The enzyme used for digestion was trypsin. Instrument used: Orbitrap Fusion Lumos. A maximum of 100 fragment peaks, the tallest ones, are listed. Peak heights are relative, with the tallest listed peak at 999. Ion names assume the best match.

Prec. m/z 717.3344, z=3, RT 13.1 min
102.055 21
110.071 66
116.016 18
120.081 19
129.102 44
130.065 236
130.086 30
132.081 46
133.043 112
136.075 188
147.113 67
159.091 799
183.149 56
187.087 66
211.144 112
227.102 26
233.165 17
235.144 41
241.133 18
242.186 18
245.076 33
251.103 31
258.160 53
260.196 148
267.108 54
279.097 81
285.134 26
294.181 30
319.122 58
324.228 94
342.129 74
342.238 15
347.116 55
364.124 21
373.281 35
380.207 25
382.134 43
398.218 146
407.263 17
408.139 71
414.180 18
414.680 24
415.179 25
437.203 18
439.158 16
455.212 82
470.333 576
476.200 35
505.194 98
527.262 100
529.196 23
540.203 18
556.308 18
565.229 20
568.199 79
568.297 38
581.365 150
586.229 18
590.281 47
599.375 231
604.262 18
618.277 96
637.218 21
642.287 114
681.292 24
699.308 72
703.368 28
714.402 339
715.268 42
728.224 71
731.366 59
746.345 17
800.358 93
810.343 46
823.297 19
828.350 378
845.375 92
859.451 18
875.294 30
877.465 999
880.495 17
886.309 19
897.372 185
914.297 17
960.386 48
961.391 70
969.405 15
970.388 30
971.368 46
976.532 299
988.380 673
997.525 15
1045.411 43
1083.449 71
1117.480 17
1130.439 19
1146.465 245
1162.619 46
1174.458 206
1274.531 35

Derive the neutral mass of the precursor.
Subtract 1.00728 from the m/z and multiply the result by 3: 2148.981 Da.

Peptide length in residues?
It contains 17 residues.

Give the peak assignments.
102.055 immonium E; 110.071 immonium H; 120.081 immonium F; 129.102 y1-H2O; 130.086 y1-NH3; 133.043 immonium C(cam); 136.075 immonium Y; 147.113 y1; 159.091 immonium W; 183.149 internal PL-CO; 211.144 internal PL; 227.102 internal EP; 233.165 a2; 242.186 y2-H2O; 245.076 internal ED; 251.103 internal YD-CO; 260.196 y2; 267.108 internal HE; 279.097 internal YD; 285.134 internal FH; 319.122 internal C[+57.0215]W-CO; 324.228 internal PLL; 342.129 internal DEP; 347.116 internal C[+57.0215]W; 364.124 internal HED-H2O; 373.281 y3; 380.207 b3-H2O; 382.134 internal HED; 398.218 b3; 408.139 internal YDE; 414.680 b7²⁺; 415.179 b7²⁺ iso1; 439.158 internal HEDG; 455.212 internal DEPL; 470.333 y4; 505.194 internal YDEP; 527.262 b4; 581.365 y5-H2O; 599.375 y5; 642.287 b5; 681.292 b6-H2O; 699.308 b6; 714.402 y6; 746.345 y12-NH3²⁺; 800.358 a7; 810.343 b7-H2O; 828.350 b7; 859.451 y7-H2O; 877.465 y7; 960.386 a8; 976.532 y8; 988.380 b8; 1146.465 a9; 1162.619 y9; 1174.458 b9

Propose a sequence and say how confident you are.
LFHEDGEC[+57.0215]WVYDEPLLK [99%]

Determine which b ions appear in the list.
b3, b4, b5, b6, b7, b8 and b9.